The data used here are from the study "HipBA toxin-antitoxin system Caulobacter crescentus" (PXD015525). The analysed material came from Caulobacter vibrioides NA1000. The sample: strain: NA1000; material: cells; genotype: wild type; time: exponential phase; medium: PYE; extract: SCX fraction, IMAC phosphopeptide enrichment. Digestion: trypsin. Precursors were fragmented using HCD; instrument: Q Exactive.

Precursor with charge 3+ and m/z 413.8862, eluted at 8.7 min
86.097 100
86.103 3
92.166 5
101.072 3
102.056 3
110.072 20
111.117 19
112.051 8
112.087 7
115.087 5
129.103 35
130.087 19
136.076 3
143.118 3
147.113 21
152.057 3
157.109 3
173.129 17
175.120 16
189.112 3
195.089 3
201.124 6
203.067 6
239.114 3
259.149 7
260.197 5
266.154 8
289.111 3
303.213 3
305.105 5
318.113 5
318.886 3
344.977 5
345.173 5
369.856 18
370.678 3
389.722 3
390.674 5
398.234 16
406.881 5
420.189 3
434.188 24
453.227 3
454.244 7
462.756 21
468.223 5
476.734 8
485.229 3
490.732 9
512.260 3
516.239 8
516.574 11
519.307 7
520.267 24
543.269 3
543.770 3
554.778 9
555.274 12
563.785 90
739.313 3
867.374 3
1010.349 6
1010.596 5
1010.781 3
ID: LSDEHRNQLK
Probability: 99%
Mods: none
Calculated mass: 1238.6367 Da
Explained intensity: 64%
Backbone bonds with an ion: 6 of 9
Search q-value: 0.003
Protein match: Serine--tRNA ligase (serS, B8GX53)
Residues: 252-261
Species: Caulobacter vibrioides
Residues whose order the peaks leave open: H5-Q8
Fragment annotation: 86.097 -> immonium L/I; 563.785 -> y(9)++; 129.103 -> y(1)-H2O; 520.267 -> y(8)++; 462.756 -> y(7)++; 147.113 -> y(1); 110.072 -> immonium H; 130.087 -> y(1)-NH3; 173.129 -> a(2); 398.234 -> y(6)++; 555.274 -> y(9)-NH3++; 554.778 -> y(9)-H2O++; 490.732 -> b(8)++; 112.087 -> immonium R-NH3; 454.244 -> y(7)-NH3++; 201.124 -> b(2); 203.067 -> int SD; 260.197 -> y(2); 101.072 -> immonium Q; 102.056 -> immonium E; 389.722 -> y(6)-NH3++